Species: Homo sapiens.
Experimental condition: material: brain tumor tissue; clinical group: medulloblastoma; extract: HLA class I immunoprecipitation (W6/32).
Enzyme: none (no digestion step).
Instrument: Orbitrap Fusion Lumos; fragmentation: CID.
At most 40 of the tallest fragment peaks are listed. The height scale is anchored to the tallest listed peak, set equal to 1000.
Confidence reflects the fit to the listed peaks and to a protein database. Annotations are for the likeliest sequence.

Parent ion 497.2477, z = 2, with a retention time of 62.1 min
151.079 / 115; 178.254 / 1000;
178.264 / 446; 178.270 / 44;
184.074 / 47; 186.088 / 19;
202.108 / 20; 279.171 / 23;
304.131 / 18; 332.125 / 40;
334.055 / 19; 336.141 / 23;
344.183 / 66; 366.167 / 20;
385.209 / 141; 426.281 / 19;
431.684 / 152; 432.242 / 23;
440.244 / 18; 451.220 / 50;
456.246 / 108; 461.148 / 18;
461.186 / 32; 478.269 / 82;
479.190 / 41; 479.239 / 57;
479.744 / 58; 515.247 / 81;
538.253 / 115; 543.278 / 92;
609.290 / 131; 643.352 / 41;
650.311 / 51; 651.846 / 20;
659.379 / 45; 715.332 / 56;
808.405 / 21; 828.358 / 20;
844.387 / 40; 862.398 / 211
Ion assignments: 279.171 (y2 +FI); 451.220 (y4 +GD); 538.253 (y5 +S); 609.290 (y6 +A); 385.209 (b4); 456.246 (b5 +A); 543.278 (b6 +S); 715.332 (b8 +GD); 862.398 (b9 +F); 844.387 (b9-H2O)
Peptide matches: {"ALAEASGDFI": "99%"}
PTMs: none | Monoisotopic mass: 992.4815 Da | Explained intensity: 27% | Cleavages seen: 5 of 9 | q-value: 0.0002 | Protein's organism: Homo sapiens | Stretches of unproven order: A1-E4, G7-D8